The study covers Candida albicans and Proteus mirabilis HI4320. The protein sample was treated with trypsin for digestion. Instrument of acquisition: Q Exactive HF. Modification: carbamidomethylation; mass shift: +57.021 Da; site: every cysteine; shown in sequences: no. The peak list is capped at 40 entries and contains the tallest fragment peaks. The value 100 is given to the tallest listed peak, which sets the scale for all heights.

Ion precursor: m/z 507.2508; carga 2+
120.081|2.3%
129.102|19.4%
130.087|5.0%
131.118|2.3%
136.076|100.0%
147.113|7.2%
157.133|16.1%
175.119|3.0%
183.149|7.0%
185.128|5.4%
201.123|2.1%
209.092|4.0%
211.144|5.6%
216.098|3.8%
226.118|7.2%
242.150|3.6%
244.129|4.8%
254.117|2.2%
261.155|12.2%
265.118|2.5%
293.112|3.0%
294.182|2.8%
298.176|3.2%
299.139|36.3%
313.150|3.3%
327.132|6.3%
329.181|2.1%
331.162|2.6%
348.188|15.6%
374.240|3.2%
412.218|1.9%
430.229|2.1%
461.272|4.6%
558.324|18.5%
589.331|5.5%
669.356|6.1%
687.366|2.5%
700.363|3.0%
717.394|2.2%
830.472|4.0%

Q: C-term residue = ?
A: K = lysine.

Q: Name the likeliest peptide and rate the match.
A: YYEPLSNK [0.99]

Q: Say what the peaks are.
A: 129.102 -> y_1-H2O, 130.087 -> y_1-NH3, 136.076 -> immonium Y, 147.113 -> y_1, 183.149 -> int(PL-CO), 201.123 -> int(LS), 211.144 -> int(PL), 244.129 -> y_2-NH3, 261.155 -> y_2, 265.118 -> int(YE-CO), 293.112 -> int(YE), 298.176 -> int(PLS), 299.139 -> a_2, 327.132 -> b_2, 331.162 -> y_3-NH3, 348.188 -> y_3, 412.218 -> int(PLSN), 461.272 -> y_4, 558.324 -> y_5, 669.356 -> y_6-H2O, 687.366 -> y_6

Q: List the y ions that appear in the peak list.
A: y1, y2, y3, y4, y5 and y6.

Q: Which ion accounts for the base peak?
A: For m/z 136.076, the assignment is immonium Y: the immonium ion of tyrosine.

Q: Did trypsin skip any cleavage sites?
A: None were missed.